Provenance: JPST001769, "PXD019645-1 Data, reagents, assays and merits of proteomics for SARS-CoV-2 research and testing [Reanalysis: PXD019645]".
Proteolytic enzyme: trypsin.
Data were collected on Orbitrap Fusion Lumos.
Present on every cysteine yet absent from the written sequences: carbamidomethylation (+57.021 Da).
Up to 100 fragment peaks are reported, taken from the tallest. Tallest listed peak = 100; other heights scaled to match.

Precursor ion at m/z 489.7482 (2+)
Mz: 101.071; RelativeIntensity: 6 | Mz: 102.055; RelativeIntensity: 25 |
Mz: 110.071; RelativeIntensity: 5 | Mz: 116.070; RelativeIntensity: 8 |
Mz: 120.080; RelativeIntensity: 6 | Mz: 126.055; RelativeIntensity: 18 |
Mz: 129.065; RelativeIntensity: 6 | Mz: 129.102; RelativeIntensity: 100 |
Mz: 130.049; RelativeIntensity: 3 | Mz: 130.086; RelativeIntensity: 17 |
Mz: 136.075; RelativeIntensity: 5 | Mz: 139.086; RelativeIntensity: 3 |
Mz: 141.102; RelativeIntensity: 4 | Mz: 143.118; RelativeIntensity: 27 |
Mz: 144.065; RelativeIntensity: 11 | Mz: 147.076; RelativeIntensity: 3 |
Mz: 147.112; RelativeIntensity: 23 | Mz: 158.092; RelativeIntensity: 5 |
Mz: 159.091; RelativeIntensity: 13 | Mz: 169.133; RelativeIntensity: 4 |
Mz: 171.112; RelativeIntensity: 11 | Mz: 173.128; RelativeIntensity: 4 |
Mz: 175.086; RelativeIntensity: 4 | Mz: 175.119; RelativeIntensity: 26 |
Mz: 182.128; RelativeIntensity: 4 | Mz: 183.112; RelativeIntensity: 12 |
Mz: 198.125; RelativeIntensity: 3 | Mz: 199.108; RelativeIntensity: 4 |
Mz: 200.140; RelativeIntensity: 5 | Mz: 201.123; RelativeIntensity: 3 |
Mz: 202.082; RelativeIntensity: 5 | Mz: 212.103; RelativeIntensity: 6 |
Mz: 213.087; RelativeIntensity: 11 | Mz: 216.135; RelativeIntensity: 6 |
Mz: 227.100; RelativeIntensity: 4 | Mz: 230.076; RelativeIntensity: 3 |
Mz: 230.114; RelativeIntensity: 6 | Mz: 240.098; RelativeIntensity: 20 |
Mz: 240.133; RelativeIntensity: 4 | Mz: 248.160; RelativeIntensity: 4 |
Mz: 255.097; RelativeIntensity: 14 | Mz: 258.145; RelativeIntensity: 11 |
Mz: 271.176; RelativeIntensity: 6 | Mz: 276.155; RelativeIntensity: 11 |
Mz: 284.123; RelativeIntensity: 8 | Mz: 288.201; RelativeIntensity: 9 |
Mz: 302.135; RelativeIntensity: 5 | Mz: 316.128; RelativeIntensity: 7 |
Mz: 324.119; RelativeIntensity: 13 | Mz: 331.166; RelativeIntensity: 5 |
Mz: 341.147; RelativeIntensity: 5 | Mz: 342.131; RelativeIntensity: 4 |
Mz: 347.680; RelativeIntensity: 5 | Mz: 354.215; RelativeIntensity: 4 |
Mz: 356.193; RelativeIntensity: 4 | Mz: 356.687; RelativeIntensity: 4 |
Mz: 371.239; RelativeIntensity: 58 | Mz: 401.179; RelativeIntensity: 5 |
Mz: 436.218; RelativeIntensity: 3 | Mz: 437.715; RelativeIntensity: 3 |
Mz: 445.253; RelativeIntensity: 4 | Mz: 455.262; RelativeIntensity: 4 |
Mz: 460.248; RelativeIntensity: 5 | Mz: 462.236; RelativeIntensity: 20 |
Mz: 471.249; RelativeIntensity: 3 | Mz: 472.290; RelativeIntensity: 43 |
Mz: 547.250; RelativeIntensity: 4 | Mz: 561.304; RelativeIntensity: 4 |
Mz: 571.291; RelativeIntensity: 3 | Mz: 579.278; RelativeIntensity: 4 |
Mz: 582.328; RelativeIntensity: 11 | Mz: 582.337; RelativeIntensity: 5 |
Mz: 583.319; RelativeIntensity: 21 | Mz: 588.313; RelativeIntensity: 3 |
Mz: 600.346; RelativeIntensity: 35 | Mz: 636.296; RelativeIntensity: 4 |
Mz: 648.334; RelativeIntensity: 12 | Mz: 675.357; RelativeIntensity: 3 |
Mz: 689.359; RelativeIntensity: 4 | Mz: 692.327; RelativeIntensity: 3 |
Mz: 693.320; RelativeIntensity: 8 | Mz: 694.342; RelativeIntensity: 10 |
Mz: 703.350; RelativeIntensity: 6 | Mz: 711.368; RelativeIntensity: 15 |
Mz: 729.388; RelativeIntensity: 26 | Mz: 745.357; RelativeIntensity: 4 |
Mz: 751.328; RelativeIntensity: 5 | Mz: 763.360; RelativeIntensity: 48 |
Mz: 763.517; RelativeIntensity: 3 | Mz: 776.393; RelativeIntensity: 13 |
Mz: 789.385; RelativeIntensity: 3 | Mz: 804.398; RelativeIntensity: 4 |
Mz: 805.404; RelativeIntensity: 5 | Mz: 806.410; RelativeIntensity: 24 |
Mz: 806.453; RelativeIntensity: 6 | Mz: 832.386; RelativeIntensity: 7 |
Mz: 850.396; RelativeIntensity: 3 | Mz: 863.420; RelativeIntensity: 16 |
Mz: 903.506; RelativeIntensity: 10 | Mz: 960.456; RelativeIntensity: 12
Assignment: SKDSVWEK, 0.99
Mods: none | Molecular formula: C43H67N11O15 | Mass error: +0.0 ppm | Backbone bonds with an ion: 6 of 7 | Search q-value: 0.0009 | Neutral mass: 977.482 Da
Fragment matches: 129.102 = y1-H2O | 763.360 = y6 | 102.055 = imm. E | 147.112 = y1 | 462.236 = y3 | 130.086 = y1-NH3 | 159.091 = imm. W | 648.334 = y5 | 276.155 = y2 | 258.145 = y2-H2O | 832.386 = b7 | 703.350 = b6 | 216.135 = b2 | 331.166 = b3 | 745.357 = y6-H2O | 561.304 = y4 | 199.108 = b2-NH3 | 198.125 = b2-H2O | 437.715 = y7-NH3²⁺